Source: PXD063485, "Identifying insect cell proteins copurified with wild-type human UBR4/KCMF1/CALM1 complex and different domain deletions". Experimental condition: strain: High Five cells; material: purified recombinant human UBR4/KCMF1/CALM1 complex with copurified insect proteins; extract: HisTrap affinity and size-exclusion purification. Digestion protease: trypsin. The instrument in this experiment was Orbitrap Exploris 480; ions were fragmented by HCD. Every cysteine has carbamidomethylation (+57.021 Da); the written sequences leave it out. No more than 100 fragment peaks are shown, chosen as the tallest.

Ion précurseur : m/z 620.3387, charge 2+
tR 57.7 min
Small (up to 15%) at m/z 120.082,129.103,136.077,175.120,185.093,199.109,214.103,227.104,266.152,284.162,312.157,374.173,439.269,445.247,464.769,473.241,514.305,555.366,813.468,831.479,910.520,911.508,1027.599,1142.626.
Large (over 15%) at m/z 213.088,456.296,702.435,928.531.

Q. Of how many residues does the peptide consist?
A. It contains 11 residues.

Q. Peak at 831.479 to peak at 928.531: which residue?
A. Between the peaks lies a gap of 97.052, matching proline (P), for which the residue mass is 97.053.

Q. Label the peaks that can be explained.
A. 175.120 y1 +R, 456.296 y4 +PLA, 555.366 y5 +V, 702.435 y6 +F, 831.479 y7 +E, 928.531 y8 +P, 464.769 y8(2+), 1027.599 y9 +V, 514.305 y9(2+), 1142.626 y10 +D, 213.088 b2 +PD, 312.157 b3 +V, 439.269 y4-17, 813.468 y7-18, 910.520 y8-18, 911.508 y8-17, 185.093 a2, 284.162 a3, 199.109 int PE-28, 227.104 int PE, 374.173 int PEF, 473.241 int VPEF, 120.082 imm. F

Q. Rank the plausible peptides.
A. PDVPEFVPLAR
Confidence: 99%

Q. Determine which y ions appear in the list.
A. y1, y4, y5, y6, y7, y8, y9 and y10.

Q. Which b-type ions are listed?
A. b2 and b3.

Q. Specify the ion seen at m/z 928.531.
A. Assignment for m/z 928.531: y8, i.e. the last 8 residues (PEFVPLAR), charge 1+.